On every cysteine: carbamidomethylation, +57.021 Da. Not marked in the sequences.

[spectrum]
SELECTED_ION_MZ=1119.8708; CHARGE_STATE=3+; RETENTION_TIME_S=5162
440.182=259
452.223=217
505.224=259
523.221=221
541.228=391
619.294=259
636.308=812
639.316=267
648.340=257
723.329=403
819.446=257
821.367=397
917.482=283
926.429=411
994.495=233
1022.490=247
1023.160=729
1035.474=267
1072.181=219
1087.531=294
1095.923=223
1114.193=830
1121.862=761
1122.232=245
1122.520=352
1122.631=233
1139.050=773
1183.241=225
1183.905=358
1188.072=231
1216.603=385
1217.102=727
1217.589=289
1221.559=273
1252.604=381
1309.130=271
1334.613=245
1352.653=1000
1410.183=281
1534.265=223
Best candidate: EYFTISNAGVSYYRPGEEVEFTPLENFAK [low]
Precursor neutral mass: 3356.591 Da
Peak annotations:
  1188.072 y20++
  1216.603 y21++
  1309.130 y23++
  1352.653 y24++
  440.182 b3
  541.228 b4
  926.429 b8
  639.316 y11-NH3++
  523.221 b4-H2O
  636.308 b5-H2O
  723.329 b6-H2O
  1114.193 p-NH3+++
  1217.102 y21++ isotope

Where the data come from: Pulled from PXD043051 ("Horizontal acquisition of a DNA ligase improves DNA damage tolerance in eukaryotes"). Organism: Adineta vaga. Peptides were produced with trypsin as the protease. Recorded on timsTOF Pro.